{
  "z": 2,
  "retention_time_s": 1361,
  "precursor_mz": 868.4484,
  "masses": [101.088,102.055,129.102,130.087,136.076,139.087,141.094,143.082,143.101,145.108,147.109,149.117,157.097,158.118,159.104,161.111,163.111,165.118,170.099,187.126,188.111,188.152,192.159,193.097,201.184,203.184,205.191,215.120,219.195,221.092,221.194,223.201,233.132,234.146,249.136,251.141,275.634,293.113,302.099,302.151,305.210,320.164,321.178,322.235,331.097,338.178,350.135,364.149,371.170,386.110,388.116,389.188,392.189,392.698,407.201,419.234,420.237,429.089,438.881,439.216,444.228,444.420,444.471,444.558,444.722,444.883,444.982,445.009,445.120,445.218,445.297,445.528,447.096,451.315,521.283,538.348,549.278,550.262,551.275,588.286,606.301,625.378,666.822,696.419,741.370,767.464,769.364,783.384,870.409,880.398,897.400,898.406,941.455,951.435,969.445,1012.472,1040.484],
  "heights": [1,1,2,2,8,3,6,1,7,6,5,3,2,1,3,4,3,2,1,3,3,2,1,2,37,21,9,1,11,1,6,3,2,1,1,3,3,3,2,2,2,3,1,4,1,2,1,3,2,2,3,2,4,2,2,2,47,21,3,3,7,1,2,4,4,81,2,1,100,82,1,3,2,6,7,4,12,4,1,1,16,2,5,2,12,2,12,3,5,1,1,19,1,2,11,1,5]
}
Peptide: (itraq8)-DEGYEAAASSK(itraq8) (prob. 0.99)
Mods: an iTRAQ 8-plex tag on the N-terminus and an iTRAQ 8-plex tag on K11 | Mass error: -3.6 ppm | Backbone bonds with an ion: 10 of 10 | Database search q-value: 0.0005 | From protein: U4/U6.U5 tri-snRNP-associated protein 1 (Sart1, Q5XIW8) | Residues: 99-109 | Neutral mass: 1734.882 Da | Residues whose order the peaks leave open: none
Peak annotations: 420.24 [b1], 898.41 [b5], 606.30 [b3], 741.37 [a4], 769.36 [b4], 549.28 [b2], 969.45 [b6], 136.08 [immonium Y], 521.28 [a2], 451.32 [y1], 870.41 [a5], 1040.48 [b7], 538.35 [y2], 364.15 [int(YEA)], 305.21 [cleaved tag], 625.38 [y3], 696.42 [y4], 951.44 [b6-H2O], 767.46 [y5], 350.14 [int(EGY)], 588.29 [b3-H2O], 880.40 [b5-H2O], 102.06 [immonium E], 941.46 [a6], 1012.47 [a7]

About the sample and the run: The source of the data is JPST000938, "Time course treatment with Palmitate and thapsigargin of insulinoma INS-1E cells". Sample source (organism): Rattus rattus. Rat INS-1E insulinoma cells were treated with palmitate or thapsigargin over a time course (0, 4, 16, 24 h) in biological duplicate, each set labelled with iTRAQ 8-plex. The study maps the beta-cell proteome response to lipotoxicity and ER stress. Experimental condition: material: INS-1E insulinoma cells; strain: INS-1E. For digestion, trypsin was used. Acquisition details: instrument LTQ Orbitrap Velos, fragmentation HCD.